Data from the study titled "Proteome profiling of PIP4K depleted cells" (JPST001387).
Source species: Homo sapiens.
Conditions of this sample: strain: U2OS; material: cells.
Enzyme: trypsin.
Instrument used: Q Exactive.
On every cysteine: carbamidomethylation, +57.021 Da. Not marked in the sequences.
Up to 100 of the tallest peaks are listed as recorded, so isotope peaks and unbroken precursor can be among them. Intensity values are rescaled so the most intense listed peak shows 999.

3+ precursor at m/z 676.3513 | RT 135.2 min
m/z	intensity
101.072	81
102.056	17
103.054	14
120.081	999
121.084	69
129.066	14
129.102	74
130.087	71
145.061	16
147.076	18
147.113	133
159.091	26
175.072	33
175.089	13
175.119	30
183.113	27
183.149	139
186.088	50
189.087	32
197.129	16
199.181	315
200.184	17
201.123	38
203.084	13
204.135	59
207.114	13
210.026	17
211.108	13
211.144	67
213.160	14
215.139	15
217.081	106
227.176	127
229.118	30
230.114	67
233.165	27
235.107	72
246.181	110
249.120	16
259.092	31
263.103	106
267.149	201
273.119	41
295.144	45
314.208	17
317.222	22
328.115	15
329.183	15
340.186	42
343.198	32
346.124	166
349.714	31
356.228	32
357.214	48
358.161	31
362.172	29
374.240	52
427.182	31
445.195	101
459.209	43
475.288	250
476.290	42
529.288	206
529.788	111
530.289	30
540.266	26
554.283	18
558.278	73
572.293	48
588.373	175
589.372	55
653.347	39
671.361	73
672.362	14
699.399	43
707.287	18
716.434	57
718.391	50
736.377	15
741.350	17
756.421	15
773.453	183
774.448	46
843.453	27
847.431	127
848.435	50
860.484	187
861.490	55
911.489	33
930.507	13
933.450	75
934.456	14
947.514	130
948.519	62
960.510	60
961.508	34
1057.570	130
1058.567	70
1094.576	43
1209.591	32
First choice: LLSEEVFDFSSGQITQVK (prob. 99%)
Theoretical neutral mass: 2026.0259 Da | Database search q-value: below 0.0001 | Protein's organism: Homo sapiens | Neutral mass: 2026.032 Da
Peak identities: 101.07 immonium Q, 102.06 immonium E, 120.08 immonium F, 121.08 immonium F isotope, 129.10 y1-H2O+, 130.09 y1-NH3+, 145.06 int(SG), 147.08 int(SS-CO), 147.11 y1+, 175.07 int(SS), 183.11 int(LS-H2O), 186.09 int(GQ), 189.09 int(SE-CO), 197.13 int(IT-H2O), 199.18 a2+, 200.18 a2+ isotope, 201.12 int(LS), 207.11 int(FS-CO), 211.11 int(EV-H2O), 215.14 int(IT), 217.08 int(SE), 227.18 b2+, 229.12 int(EV), 230.11 int(TQ), 235.11 int(FS), 246.18 y2+, 259.09 int(EE), 263.10 int(FD), 273.12 int(SGQ), 314.21 b3+, 328.12 int(SEE-H2O), 329.18 int(TQV), 343.20 int(QIT), 346.12 int(SEE), 349.71 y6-H2O++, 356.23 y3-H2O+, 357.21 y3-NH3+, 358.16 int(EEV), 362.17 int(VFD), 374.24 y3+, 445.20 int(SEEV), 459.21 int(LSEE), 475.29 y4+, 476.29 y4+ isotope, 554.28 b5-H2O+, 572.29 b5+, 588.37 y5+, 589.37 y5+ isotope, 653.35 b6-H2O+, 671.36 b6+, 672.36 b6+ isotope, 699.40 y6-NH3+, 716.43 y6+, 756.42 y7-NH3+, 773.45 y7+, 843.45 y8-NH3+, 860.48 y8+, 861.49 y8+ isotope, 933.45 b8+, 934.46 b8+ isotope, 947.51 y9+, 948.52 y9+ isotope, 1094.58 y10+